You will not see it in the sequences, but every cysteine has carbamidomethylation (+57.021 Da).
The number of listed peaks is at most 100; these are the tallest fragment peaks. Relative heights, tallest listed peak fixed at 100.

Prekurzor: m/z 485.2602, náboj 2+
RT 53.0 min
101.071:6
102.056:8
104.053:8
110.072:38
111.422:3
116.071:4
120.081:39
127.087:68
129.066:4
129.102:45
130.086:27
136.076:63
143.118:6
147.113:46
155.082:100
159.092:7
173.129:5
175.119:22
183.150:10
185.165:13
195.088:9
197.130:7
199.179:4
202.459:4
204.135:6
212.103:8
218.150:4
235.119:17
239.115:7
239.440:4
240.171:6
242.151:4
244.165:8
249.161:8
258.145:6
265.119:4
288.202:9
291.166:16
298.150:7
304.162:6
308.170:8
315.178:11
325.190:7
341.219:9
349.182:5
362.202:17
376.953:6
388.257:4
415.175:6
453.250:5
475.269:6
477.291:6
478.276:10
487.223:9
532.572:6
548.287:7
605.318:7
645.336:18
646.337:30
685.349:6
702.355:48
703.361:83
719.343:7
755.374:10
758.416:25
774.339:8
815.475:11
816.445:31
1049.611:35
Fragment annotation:
| m/z | ion |
|---|---|
| 147.113 | y1 |
| 204.135 | y2 |
| 291.166 | y3 |
| 362.202 | y4 |
| 548.287 | y5 |
| 645.336 | y6 |
| 702.355 | y7 |
| 155.082 | b2 |
| 325.190 | b4 |
| 129.102 | y1-H2O |
| 130.086 | y1-NH3 |
| 127.087 | a2 |
| 240.171 | a3 |
| 159.092 | imm W |
Peptide call: GPIGPWASGK (very strong)
Mass error: -2.2 ppm | Bond coverage: 8 of 9 | Source protein: Tektin (Tektin-A, Q9V3M9) | Location: 154-163 | Species: Drosophila melanogaster | Measured neutral mass: 968.506 Da | Peptide ends: one end was not made by the enzyme | Order not shown by the fragments: G1-P2

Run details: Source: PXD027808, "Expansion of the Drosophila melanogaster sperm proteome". Origin (species): Drosophila melanogaster. Experimental condition: strain: w1118; material: sperm from seminal vesicles; time: 7 days old; medium: cornmeal medium. Digest: trypsin. MS instrument: Q Exactive.